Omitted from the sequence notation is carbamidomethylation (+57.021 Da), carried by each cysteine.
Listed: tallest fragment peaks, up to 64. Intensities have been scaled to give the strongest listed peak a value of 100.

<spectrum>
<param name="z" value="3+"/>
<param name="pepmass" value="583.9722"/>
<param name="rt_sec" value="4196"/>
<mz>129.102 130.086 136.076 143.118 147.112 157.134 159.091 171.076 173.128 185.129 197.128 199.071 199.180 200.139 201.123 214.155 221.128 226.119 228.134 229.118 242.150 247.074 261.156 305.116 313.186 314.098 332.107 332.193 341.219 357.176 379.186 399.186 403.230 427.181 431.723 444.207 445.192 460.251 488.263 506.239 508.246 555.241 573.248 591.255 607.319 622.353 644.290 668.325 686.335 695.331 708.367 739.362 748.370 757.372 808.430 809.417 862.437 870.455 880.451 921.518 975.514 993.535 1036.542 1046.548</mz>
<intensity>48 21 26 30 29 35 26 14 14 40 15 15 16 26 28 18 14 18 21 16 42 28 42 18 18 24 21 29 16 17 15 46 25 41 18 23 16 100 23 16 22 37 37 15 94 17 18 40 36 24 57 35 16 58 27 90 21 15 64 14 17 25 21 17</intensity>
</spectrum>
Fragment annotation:
y1	147.112
y2	261.156
y3	332.193
y4	403.230
y5	460.251
y6	607.319
y7	708.367
y8	809.417
y9	880.451
y10	993.535
b3	332.107
b4	445.192
b5	573.248
b6	686.335
b7	757.372
b8	870.455
y1-H2O	129.102
y1-NH3	130.086
y9-H2O	862.437
y9-H2O++	431.723
y10-H2O++	488.263
b2-H2O	199.071
b3-H2O	314.098
b4-H2O	427.181
b5-H2O	555.241
b6-H2O	668.325
b7-H2O	739.362
internal-IA-CO	157.134
internal-IA	185.129
internal-DL-CO	201.123
internal-LQ-CO	214.155
internal-DL	229.118
internal-LQ	242.150
internal-QIA	313.186
internal-DLQ	357.176
internal-SDLQ	444.207
Proposed peptide: ESDLQIALATTFGAANK
Confidence: very strong
Lower-ranked matches: nothing close
Modified residues: none
Chemical formula: C76H124N20O27
Mass error: +0.2 ppm
Matched intensity: 70%
Cleavages seen: 14 of 16
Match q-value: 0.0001
Protein: Eukaryotic translation initiation factor 3 subunit J (PSYICH_LOCUS13464, A0A9P0D799)
Position in protein: 104-120
Order taken from the database: E1-D3

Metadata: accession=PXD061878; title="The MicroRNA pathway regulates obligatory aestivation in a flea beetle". The specimen is from Psylliodes chrysocephalus. The sample: material: whole body, adult females (pool of 4). The protein sample was treated with trypsin for digestion. Recorded with HCD fragmentation (instrument: Q Exactive).